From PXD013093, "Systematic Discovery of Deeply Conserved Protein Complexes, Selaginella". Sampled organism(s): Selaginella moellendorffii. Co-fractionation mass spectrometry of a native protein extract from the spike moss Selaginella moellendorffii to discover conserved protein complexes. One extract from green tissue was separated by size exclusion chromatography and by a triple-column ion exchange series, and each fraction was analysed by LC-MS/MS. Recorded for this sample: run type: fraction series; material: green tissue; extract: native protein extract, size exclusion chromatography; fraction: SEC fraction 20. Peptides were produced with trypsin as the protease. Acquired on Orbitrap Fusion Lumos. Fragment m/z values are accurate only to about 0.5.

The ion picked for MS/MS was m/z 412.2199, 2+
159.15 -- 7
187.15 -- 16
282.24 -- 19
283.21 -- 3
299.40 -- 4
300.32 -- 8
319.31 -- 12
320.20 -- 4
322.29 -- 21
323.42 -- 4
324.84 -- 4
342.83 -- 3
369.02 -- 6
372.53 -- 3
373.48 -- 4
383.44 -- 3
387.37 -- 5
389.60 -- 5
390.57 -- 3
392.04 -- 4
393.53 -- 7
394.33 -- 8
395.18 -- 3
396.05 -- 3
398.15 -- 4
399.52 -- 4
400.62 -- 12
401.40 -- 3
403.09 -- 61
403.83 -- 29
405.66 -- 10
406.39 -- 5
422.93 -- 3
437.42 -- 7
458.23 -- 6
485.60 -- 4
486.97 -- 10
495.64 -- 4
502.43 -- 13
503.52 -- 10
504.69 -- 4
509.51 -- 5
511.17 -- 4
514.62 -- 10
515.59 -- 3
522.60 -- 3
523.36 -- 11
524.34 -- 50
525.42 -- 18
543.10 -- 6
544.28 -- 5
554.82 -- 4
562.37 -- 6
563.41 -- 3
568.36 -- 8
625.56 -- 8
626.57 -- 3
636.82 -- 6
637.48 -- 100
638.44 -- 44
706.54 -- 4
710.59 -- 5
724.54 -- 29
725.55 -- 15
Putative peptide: VSLSDFR
Assignment confidence: 99%
Next best: -
Elemental formula: C36H58N10O12
Calculated monoisotopic mass: 822.4236 Da
Intensity explained: 62%
Backbone bonds with an ion: 5 of 6
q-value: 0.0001
Residues whose order the peaks leave open: F6-R7
Marked peaks:
a2 159.15
b2 187.15
b3-H2O 282.24
b3 300.32
y5^2 319.31
y2 322.29
b4 387.37
p-H2O^2 403.09
y3 437.42
b5 502.43
y4 524.34
y4+i 525.42
y5 637.48
y5+i 638.44
y6-H2O 706.54
y6 724.54
y6+i 725.55